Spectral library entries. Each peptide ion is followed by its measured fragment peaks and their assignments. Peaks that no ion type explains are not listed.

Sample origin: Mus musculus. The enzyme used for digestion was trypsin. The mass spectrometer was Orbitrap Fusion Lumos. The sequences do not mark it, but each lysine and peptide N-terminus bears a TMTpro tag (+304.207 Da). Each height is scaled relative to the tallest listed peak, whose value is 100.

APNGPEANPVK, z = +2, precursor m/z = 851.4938
212.103	4	internal PN
269.124	4	internal PNG
284.124	2	internal GPE
305.214	31	tag ion
348.256	34	a1
376.251	100	b1
412.184	3	internal PEAN
451.319	49	y1
495.220	4	internal PNGPE
550.385	6	y2
566.257	7	internal PNGPEA
587.344	10	b3
644.368	11	b4
647.440	67	y3
744.456	3	y4-NH3
761.482	15	y4
832.519	6	y5
870.464	3	b6
941.499	7	b7
1038.511	3	b8-NH3
1055.539	9	b8
1058.616	3	y7
1115.633	3	y8
1309.715	4	y10-NH3
1326.734	9	y10
Estimated probability: 0.99

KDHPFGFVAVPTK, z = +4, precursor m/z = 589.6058
110.071	3	immonium H
120.081	6	immonium F
143.118	1	internal VA-CO
171.113	6	internal VA
199.107	3	internal PT
217.133	2	internal PF-CO
235.119	1	internal HP
245.128	2	internal PF
302.149	5	internal PFG
305.214	7	tag ion
362.890	2	b4+++
449.217	2	internal PFGF
451.319	29	y1
486.300	2	b3-H2O++
534.357	2	y2-H2O
552.366	31	y2
631.409	3	y3-H2O
649.420	100	y3
748.487	4	y4
819.522	2	y5
852.542	18	b2
961.607	6	a3
989.602	74	b3
1205.728	17	a5
1233.722	14	b5
1290.744	55	b6
1409.817	51	a7
1419.802	1	b7-H2O
1437.812	60	b7
1508.885	16	a8
1536.880	29	b8
1579.923	2	a9
1607.918	19	b9
1706.990	1	b10
Estimated probability: 0.98

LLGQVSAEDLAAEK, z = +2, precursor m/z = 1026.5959
229.117	5	internal DL
305.214	27	tag ion
390.303	25	a1
418.299	100	b1
451.320	48	y1
503.388	9	a2
531.383	45	b2
580.362	20	y2
588.404	21	b3
651.399	53	y3
688.466	15	a4
716.463	66	b4
722.437	34	y4
787.540	8	a5
815.532	41	b5
835.518	27	y5
902.564	12	b6
950.546	24	y6
973.598	11	b7
1079.593	9	y7
1102.641	15	b8
1217.670	46	b9
1237.660	28	y9
1330.747	21	b10
1336.727	14	y10
1401.795	19	b11
1521.801	10	y12
1601.870	13	b13
Estimated probability: 0.99

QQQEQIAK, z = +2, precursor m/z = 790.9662
305.214	36	tag ion
405.278	32	a1
433.272	100	b1
451.319	70	y1
522.357	58	y2
561.330	30	b2
635.439	23	y3
661.398	10	a3
689.387	34	b3
746.468	9	y4-NH3
763.500	24	y4
781.962	9	p-H2O++
818.432	45	b4
892.542	18	y5
918.492	13	a5
946.489	71	b5
1003.571	8	y6-NH3
1020.601	13	y6
1031.578	8	a6
1042.553	8	b6-NH3
1059.573	58	b6
1130.614	43	b7
1148.650	17	y7
Estimated probability: 0.99